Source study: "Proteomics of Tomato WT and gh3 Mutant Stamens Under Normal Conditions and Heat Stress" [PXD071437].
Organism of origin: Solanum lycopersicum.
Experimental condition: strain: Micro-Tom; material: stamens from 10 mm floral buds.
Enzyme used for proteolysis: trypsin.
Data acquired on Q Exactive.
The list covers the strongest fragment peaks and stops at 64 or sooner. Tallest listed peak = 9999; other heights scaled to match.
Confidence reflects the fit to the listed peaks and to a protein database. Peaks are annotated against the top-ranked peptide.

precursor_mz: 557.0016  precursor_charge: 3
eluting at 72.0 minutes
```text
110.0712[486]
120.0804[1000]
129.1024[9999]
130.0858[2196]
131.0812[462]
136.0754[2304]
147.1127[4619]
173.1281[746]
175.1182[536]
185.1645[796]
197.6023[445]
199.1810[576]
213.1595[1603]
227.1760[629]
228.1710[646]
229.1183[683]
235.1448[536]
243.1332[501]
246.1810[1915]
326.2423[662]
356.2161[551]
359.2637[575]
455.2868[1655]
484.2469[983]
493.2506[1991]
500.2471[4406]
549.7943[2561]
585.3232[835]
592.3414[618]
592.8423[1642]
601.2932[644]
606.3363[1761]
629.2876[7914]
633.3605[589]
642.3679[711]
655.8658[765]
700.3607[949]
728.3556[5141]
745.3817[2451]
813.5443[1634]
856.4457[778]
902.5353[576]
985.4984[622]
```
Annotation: 129.1024 [y1-H2O] | 629.2876 [b5] | 728.3556 [b6] | 147.1127 [y1] | 500.2471 [b4] | 549.7943 [b9++] | 130.0858 [y1-NH3] | 493.2506 [b8++] | 246.1810 [y2] | 606.3363 [b10++] | 455.2868 [int ELIV] | 813.5443 [y7] | 213.1595 [int IV] | 484.2469 [b8-H2O++] | 700.3607 [a6] | 185.1645 [int IV-CO] | 856.4457 [b7] | 655.8658 [b11++] | 229.1183 [int EV] | 326.2423 [int LIV] | 228.1710 [y2-H2O] | 601.2932 [a5] | 227.1760 [int LI] | 985.4984 [b8] | 199.1810 [int LI-CO] | 359.2637 [y3] | 356.2161 [int ELI] | 243.1332 [int EL]
Proposed peptide: REVDEVKELIVIVK (prob. 99%)
PTMs: none
Intensity explained: 81%
Residues whose order the peaks leave open: R1-D4